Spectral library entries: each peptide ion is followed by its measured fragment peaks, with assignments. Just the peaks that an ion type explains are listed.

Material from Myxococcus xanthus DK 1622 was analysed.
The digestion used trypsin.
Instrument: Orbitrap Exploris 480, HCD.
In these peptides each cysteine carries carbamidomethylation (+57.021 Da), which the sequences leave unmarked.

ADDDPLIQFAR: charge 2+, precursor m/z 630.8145
274.103: I = 51 "a3"
284.088: I = 49 "b3-H2O"
302.098: I = 258 "b3"
326.173: I = 92 "internal-DPL"
346.087: I = 88 "internal-DDD"
393.225: I = 197 "y3"
417.121: I = 134 "b4"
422.756: I = 435 "y7++"
480.271: I = 49 "y8++"
514.181: I = 54 "b5"
521.283: I = 434 "y4"
609.246: I = 41 "b6-H2O"
627.260: I = 96 "b6"
634.369: I = 394 "y5"
740.344: I = 62 "b7"
747.453: I = 188 "y6"
844.504: I = 999 "y7"
959.527: I = 137 "y8"
1074.563: I = 166 "y9"
Conf.: secure, 99%